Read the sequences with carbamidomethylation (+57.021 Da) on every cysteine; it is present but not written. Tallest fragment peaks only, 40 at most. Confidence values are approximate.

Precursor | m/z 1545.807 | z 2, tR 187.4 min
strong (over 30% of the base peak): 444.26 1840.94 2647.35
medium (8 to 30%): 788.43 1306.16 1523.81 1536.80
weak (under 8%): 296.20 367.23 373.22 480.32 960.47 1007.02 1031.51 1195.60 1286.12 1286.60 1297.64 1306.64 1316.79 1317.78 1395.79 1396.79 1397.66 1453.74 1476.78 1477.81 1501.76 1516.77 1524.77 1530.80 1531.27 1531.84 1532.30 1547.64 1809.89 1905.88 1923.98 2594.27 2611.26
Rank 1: AIPVVPPSSTEALGWSFRPSPNLQDAPTR
Posterior probability: 60%
Peaks accounted for: 373.22: y3+, 444.26: y4+, 1195.60: y11+, 1007.02: y18++, 2611.26: y24+, 1306.16: y24++, 1453.74: y27++, 480.32: b5+, 2647.35: b25+, 1923.98: y17-H2O+, 2594.27: y24-NH3+, 1297.64: y24-NH3++, 1501.76: y28-NH3++, 1536.80: prec-H2O++, 296.20: int. PVV

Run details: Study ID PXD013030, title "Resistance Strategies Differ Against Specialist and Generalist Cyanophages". Sample conditions: organism: Synechococcus; treatment: cyanophage infection. Cleavage enzyme: trypsin. Instrument: Q Exactive, HCD.